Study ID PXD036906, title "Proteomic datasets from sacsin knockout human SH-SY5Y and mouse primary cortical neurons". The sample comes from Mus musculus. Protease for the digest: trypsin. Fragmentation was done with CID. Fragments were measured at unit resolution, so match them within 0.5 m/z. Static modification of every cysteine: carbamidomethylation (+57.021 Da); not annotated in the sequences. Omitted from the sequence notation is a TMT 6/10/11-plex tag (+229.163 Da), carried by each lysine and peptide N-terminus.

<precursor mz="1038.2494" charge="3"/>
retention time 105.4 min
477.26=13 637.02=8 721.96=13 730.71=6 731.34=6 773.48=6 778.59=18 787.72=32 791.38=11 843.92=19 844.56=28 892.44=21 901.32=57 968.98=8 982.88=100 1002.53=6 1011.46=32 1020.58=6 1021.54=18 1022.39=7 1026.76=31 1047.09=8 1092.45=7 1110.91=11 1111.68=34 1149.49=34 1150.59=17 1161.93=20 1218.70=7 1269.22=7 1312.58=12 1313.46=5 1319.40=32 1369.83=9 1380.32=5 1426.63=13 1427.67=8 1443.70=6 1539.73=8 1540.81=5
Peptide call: KNQMQIASTLLNYGAETNTVTK [0.99]
Modifications: only the fixed ones | Elemental formula: C127[13C]12H233N32[15N]3O42S | Calculated monoisotopic mass: 3111.7207 Da | Error: +1.8 ppm | Protein: Ankyrin-2 (Ank2, Q8C8R3) | Location: 639-660 | Species: Mus musculus | Order not shown by the fragments: K1-A7, S8-T9, T21-K22
Peaks accounted for:
  982.88 b13^2
  901.32 b12^2
  1149.49 y9
  787.72 b10^2
  1011.46 b14^2
  892.44 y6
  1161.93 b17^2
  843.92 b11^2
  778.59 b10-18^2
  1021.54 y7
  1150.59 y9+i
  477.26 y2
  721.96 b9-18^2
  1426.63 y11
  1312.58 y10
  1110.91 b16^2
  791.38 y5
  1427.67 y11+i
  637.02 b7^2
  1539.73 y12
  1092.45 y8
  1022.39 y7+i
  1269.22 b19^2
  1218.70 b18^2
  730.71 b9^2
  1443.70 b9-17
  773.48 y5-18
  1540.81 y12+i
  1313.46 y10+i